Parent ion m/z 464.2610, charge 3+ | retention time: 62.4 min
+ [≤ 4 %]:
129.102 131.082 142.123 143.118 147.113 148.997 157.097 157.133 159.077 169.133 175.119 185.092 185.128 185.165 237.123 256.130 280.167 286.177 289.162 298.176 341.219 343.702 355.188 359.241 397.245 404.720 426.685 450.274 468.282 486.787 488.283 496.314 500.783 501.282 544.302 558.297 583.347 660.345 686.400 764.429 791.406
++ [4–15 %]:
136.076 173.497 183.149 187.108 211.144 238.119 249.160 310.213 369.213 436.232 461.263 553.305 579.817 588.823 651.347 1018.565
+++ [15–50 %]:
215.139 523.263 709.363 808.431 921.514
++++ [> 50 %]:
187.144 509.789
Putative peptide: TLASPLVK(+58.01)SFNR
Confidence: 75%
Other contenders: none in contention
Measured neutral mass: 1389.761 Da
Matched peaks:
m/z 187.144: a2
m/z 509.789: y8++
m/z 709.363: y5
m/z 808.431: y6
m/z 523.263: y4
m/z 215.139: b2
m/z 921.514: y7
m/z 553.305: y9++
m/z 183.149: PL-CO internal
m/z 211.144: PL internal
m/z 1018.565: y8
m/z 588.823: y10++
m/z 310.213: PLV internal
m/z 579.817: y10-H2O++
m/z 238.119: ASP-H2O internal
m/z 461.263: y7++
m/z 369.213: LASP internal
m/z 436.232: y3
m/z 298.176: SPL internal
m/z 159.077: AS internal
m/z 286.177: b3
m/z 404.720: y6++
m/z 355.188: y5++
m/z 175.119: y1
m/z 501.282: y8-H2O++ M+1
m/z 397.245: SPLV internal
m/z 500.783: y8-H2O++
m/z 131.082: AS-CO internal
m/z 544.302: y9-H2O++
m/z 280.167: SPL-H2O internal
m/z 496.314: PLVK(+58.01) internal
m/z 289.162: y2
m/z 157.097: SP-CO internal
m/z 185.128: LA internal
m/z 157.133: LA-CO internal
m/z 185.092: SP internal
m/z 256.130: ASP internal
m/z 791.406: y6-NH3
m/z 583.347: b6

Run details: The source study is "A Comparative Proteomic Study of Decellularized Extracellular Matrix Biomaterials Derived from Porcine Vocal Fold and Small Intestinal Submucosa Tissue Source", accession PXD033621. Organism: Sus scrofa. Recorded for this sample: material: vocal fold; treatment: native (not decellularized). enzyme=trypsin. Spectrometer: Orbitrap Fusion.